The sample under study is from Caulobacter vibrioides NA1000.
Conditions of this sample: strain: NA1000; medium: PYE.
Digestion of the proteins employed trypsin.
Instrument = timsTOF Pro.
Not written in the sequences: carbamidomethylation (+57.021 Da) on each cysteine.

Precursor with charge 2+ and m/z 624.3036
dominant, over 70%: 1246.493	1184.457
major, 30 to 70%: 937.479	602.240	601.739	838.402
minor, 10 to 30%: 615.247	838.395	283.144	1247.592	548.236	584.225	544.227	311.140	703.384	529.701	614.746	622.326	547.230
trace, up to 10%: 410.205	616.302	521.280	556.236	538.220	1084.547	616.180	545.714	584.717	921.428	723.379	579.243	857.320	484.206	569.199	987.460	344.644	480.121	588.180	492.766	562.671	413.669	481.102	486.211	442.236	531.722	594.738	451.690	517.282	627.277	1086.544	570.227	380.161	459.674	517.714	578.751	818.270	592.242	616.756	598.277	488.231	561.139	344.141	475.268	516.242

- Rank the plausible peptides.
  YFVDTTAQFR
Confidence: 99%

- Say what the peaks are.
  a2+ 283.144
b2+ 311.140
b3+ 410.205
y4+ 521.280
y5+ 622.326
y6+ 723.379
y7+ 838.402
y8+ 937.479
y9+ 1084.547

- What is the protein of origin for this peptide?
  Outer membrane protein (CCNA_01346, A0A0H3C6A2), residues 191 to 200.

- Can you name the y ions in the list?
  y4, y5, y6, y7, y8 and y9.

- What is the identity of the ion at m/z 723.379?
  The peak at m/z 723.379 is assigned to y6+, which represents the last 6 residues (TTAQFR), charge 1+.